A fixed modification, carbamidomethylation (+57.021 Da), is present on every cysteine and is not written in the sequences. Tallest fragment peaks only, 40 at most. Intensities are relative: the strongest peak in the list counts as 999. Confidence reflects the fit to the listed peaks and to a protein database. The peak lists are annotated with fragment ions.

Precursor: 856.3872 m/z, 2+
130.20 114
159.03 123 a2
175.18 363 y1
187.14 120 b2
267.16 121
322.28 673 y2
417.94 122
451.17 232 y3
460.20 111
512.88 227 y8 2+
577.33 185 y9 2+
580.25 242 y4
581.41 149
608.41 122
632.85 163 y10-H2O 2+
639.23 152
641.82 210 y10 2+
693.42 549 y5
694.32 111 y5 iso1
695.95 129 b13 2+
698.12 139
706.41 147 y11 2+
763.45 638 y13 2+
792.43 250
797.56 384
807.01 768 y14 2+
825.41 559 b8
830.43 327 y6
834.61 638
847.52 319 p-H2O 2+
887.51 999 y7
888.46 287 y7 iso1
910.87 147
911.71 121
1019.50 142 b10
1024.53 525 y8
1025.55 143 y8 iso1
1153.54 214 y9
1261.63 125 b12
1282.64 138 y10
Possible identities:
1) VSGGEEEHGHLEEFR (very strong, 99%)
Modifications: none; Matched intensity: 77%; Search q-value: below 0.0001; Species: Mycolicibacterium smegmatis; Measured neutral mass: 1710.760 Da; Residues the ladder does not order: none

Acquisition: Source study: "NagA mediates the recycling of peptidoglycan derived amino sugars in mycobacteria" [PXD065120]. Taxonomy: Mycolicibacterium smegmatis. Sample conditions: material: whole cells; medium: Middlebrook 7H9; time: mid-exponential phase (OD600 0.8); genotype: wild type. The protease here was trypsin. MS instrument: Orbitrap Fusion. Fragment m/z values are accurate only to about 0.5.